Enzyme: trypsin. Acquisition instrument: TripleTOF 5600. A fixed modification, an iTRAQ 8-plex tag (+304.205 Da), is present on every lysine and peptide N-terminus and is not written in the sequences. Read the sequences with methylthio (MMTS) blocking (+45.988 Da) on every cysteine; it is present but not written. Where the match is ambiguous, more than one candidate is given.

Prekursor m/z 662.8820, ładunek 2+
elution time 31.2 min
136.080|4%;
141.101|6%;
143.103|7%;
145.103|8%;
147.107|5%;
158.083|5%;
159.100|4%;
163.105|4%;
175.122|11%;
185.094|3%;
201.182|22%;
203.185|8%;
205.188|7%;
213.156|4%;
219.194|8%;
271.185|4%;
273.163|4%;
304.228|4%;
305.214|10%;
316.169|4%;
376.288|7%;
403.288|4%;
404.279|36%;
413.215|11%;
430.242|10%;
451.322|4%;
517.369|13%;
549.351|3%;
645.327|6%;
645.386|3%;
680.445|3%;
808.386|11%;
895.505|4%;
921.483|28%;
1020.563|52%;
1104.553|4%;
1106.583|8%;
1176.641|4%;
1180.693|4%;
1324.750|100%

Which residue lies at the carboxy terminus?
R (arginine).

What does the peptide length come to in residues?
9 residues.

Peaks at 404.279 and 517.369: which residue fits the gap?
Gap 113.090: leucine or isoleucine (L/I), residue mass 113.084.

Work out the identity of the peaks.
y1+ 175.122, y4+ 430.242, y6+ 645.327, y7+ 808.386, y8+ 921.483, b1+ 404.279, b2+ 517.369, b5+ 895.505, y4-NH3+ 413.215, a1+ 376.288, parent+ 1324.750, cleaved tag 305.214

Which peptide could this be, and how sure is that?
VIYSQPSAR [0.99]